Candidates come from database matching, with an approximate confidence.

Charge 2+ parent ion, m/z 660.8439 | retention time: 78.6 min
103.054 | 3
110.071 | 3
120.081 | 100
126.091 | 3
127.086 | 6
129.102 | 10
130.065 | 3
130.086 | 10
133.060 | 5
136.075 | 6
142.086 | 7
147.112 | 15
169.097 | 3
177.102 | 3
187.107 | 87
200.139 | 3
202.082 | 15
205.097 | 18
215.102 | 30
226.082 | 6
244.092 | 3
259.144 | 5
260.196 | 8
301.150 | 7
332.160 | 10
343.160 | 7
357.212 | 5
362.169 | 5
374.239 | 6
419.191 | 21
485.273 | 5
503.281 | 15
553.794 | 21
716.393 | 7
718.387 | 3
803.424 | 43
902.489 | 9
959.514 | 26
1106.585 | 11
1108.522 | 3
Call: DVFGVSNVENLK (99%)
Chemical formula: C58H93N15O20; Error: +0.8 ppm; Bond coverage: 9 of 11; From protein: Ribokinase (Bm18203, A0A5S6PFE9); Protein positions: 63-74
Fragment ions: immonium F 120.081, y1-H2O 129.102, y1-NH3 130.086, y1 147.112, int FG-CO 177.102, a2 187.107, int SN 202.082, int FG 205.097, b2 215.102, int EN-H2O 226.082, int EN 244.092, y2 260.196, int VSN 301.150, int NVE 343.160, y3-NH3 357.212, b3 362.169, y3 374.239, b4 419.191, y4-H2O 485.273, y4 503.281, y10^2+ 553.794, y6 716.393, y7 803.424, y8 902.489, y9 959.514, y10 1106.585

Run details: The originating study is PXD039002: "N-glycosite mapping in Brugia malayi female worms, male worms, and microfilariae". Taxonomy: Brugia malayi. Conditions of this sample: material: whole worms; time: adult female; treatment: PNGase F deglycosylation in 18O water; extract: total tryptic peptides (no enrichment). The enzyme used for digestion was trypsin. MS2 spectra: HCD, acquired on Q Exactive.